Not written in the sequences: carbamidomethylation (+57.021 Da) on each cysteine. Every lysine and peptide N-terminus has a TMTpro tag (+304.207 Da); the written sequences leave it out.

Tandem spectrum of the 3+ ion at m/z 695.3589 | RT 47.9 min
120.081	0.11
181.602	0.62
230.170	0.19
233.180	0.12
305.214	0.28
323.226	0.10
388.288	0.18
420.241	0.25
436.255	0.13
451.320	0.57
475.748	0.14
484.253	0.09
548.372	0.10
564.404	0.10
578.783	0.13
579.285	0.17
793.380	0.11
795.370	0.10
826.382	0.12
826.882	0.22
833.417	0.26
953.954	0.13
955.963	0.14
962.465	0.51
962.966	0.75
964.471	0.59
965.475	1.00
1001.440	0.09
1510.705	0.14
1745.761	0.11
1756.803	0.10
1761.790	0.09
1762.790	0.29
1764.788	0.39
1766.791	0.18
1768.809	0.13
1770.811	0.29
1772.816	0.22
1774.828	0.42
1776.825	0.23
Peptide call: DMNQILDAYENK + a sodium ion in place of a proton (+21.982 Da) (site open) (prob. 40%); or another sequence or form (prob. 60%)
Ions assigned:
y1: 451.32
y5++: 475.75
b1: 420.24
b4: 793.38
whole tag: 305.21

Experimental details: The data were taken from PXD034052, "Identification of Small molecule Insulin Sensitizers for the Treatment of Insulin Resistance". The sample originates from Mus musculus. Recorded for this sample: multiplex: pooled TMTpro-16plex channels of mixed experimental conditions. The peptides come from proteins digested with trypsin. Mass spectrometer Orbitrap Eclipse, fragmentation HCD.